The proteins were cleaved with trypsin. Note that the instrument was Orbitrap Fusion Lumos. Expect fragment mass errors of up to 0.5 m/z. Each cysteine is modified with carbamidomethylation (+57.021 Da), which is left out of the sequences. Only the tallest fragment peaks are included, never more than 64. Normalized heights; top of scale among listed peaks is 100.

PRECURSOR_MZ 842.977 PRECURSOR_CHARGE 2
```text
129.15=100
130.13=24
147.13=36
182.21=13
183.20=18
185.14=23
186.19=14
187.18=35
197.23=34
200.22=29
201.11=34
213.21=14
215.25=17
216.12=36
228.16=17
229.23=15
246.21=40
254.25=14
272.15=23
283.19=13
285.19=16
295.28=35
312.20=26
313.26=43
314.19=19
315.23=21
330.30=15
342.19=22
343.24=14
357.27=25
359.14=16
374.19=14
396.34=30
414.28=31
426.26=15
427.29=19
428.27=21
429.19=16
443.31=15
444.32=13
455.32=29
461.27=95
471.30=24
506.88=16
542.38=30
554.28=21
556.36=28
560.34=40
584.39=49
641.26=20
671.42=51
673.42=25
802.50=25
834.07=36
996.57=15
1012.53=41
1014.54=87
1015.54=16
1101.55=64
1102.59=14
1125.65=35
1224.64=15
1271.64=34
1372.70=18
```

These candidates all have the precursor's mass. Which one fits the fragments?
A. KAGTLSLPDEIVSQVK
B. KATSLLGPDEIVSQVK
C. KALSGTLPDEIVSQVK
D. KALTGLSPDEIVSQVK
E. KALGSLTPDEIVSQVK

D fits best. Looking at matched b and y ions, we get 15 for A, 14 for B, 16 for C, 21 for D and 16 for E.

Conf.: very high
Ion assignments: 129.15 [y1-H2O], 147.13 [y1], 182.21 [b2-H2O], 183.20 [b2-NH3], 200.22 [b2], 228.16 [y2-H2O], 246.21 [y2], 285.19 [a3], 295.28 [b3-H2O], 313.26 [b3], 357.27 [y3-NH3], 374.19 [y3], 396.34 [b4-H2O], 414.28 [b4], 443.31 [a5 or y4-H2O], 461.27 [y4], 471.30 [b5], 506.88 [b10 2+], 542.38 [y5-H2O or y10-H2O 2+], 556.36 [a6], 560.34 [y5], 584.39 [b6], 671.42 [b7], 673.42 [y6], 802.50 [y7], 834.07 [parent-H2O 2+], 996.57 [y9-H2O], 1012.53 [b10], 1014.54 [y9], 1015.54 [y9 isotope], 1101.55 [y10], 1102.59 [y10 isotope], 1125.65 [b11], 1224.64 [b12], 1271.64 [y12], 1372.70 [y13]